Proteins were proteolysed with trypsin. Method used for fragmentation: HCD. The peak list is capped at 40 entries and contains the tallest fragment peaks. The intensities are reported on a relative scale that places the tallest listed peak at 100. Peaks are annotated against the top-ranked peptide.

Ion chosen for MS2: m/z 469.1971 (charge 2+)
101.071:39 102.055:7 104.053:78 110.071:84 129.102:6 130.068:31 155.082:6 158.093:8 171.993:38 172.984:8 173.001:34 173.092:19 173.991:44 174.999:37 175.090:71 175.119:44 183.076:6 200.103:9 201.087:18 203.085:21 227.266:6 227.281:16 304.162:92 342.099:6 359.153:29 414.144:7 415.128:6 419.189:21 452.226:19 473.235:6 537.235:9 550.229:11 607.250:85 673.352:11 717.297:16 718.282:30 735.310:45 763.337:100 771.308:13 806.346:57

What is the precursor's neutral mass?
It is 936.380 Da, since (m/z − 1.00728) × 2 gives that value.

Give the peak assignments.
y1 at 175.12, y2 at 304.16, y3 at 419.19, y4 at 550.23, y5 at 607.25, y6 at 735.31, y7 at 806.35, b2 at 203.09, y1-NH3 at 158.09, y6-H2O at 717.30, y6-NH3 at 718.28, y6-H2O++ at 359.15, a2 at 175.09, internal-AQ at 200.10, Q immonium at 101.07, E immonium at 102.06, M immonium at 104.05

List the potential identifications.
MAQGMDER, 0.99

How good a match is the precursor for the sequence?
The computed m/z is 469.1969; the error is therefore +0.3 ppm.